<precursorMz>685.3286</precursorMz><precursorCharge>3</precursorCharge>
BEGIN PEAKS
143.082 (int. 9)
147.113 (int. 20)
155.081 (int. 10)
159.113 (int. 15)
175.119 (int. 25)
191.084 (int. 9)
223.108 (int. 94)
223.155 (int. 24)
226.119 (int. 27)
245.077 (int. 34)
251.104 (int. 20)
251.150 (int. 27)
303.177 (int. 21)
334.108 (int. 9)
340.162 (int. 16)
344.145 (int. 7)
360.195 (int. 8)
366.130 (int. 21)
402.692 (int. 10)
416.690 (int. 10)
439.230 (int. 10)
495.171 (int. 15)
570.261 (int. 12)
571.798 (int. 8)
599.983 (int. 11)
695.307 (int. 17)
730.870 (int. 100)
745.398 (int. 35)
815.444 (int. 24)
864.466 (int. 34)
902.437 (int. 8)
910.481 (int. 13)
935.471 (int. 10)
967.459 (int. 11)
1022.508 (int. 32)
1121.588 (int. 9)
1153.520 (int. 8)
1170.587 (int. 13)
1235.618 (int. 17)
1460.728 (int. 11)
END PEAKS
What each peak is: 730.870 (y(13)++), 223.108 (a(2)+), 245.077 (DE internal), 1022.508 (y(9)+), 226.119 (PQ internal), 366.130 (b(3)+), 147.113 (y(1)+), 251.104 (b(2)+), 1235.618 (y(11)+), 340.162 (PQN internal), 495.171 (b(4)+), 1460.728 (y(13)+), 439.230 (VPQN internal), 935.471 (y(8)+), 1121.588 (y(10)+), 902.437 (y(16)++), 344.145 (DEV internal)
Possible sequences:
- SYDEVPQNVSSDESTLRK, probability 99%
Modifications: none
Formula: C85H136N24O35
Monoisotopic mass: 2052.9600 Da
Error: +1.9 ppm
Intensity explained: 56%
Backbone bonds with an ion: 9 of 17
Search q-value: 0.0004
Organism: Mus musculus
Neutral mass: 2052.964 Da

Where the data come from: organism=Mus musculus. Conditions of this sample: material: nuclear extract; extract: GFP-trap immunoprecipitate. Proteins were proteolysed with trypsin. Recorded with HCD fragmentation (instrument: Q Exactive HF-X).